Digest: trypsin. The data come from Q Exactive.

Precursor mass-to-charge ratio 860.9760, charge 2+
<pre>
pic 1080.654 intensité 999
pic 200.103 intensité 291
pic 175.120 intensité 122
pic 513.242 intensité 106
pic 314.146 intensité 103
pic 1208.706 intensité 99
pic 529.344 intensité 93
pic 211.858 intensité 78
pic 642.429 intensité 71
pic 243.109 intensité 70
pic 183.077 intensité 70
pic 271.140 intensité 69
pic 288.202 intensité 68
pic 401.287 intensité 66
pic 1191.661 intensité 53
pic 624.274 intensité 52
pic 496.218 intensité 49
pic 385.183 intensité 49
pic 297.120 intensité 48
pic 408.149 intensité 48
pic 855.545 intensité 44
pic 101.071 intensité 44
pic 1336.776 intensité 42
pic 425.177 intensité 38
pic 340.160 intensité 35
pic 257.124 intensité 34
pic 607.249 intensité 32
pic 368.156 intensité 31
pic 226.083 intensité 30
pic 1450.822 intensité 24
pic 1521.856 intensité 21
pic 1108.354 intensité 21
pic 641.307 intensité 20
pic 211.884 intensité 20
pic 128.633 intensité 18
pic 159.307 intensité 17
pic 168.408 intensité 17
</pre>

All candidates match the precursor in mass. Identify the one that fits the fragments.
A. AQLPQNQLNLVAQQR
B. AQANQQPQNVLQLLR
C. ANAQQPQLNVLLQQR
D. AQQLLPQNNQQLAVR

Which one? B, AQANQQPQNVLQLLR. How many b and y ions match? 3 for A, 16 for B, 6 for C and 3 for D.

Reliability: 99%
Fragment matches:
175.12	y1
288.20	y2
401.29	y3
529.34	y4
642.43	y5
855.55	y7
1080.65	y9
1208.71	y10
1336.78	y11
1450.82	y12
1521.86	y13
200.10	b2
271.14	b3
385.18	b4
513.24	b5
641.31	b6
183.08	b2-NH3
368.16	b4-NH3
496.22	b5-NH3
624.27	b6-NH3
243.11	internal-NQ
257.12	internal-QQ
314.15	internal-QAN
340.16	internal-PQN
101.07	Q immonium